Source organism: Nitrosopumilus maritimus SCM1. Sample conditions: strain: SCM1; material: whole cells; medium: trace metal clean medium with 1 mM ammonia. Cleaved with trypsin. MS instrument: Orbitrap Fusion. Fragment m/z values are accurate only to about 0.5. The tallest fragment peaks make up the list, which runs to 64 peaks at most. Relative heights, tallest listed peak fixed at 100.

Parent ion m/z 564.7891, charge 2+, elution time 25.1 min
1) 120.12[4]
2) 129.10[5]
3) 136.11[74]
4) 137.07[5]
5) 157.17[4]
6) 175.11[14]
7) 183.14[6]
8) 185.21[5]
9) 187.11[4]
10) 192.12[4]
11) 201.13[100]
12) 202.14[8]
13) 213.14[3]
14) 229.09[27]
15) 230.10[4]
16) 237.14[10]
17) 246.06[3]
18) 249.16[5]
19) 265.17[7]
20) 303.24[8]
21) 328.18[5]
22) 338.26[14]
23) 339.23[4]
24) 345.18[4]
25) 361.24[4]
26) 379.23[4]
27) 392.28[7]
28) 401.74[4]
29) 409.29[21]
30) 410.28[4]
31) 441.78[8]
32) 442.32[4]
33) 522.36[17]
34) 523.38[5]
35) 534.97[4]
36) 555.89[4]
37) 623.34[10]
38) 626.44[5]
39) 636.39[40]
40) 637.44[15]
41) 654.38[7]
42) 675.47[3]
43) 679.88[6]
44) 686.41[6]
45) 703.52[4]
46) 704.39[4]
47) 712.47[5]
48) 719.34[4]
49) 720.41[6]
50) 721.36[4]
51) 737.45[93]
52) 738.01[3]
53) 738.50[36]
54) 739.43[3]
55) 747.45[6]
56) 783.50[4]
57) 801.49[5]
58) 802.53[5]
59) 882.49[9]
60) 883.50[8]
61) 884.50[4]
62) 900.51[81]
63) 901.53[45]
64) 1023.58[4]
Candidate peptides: {"DLYTNLAYR": "99%"}
Formula: C51H77N13O16
Calculated mass: 1127.5611 Da
Bonds covered: 7 of 8
Observed mass: 1127.564 Da
Peak labels:
imm. Y	136.11
y1-H2O	157.17
y1	175.11
a2	201.13
b2	229.09
y2	338.26
y3	409.29
y3 iso1	410.28
y4	522.36
y4 iso1	523.38
prec-H2O²⁺	555.89
y5	636.39
y5 iso1	637.44
y6-H2O	719.34
y6	737.45
y7-H2O	882.49
y7	900.51
y7 iso1	901.53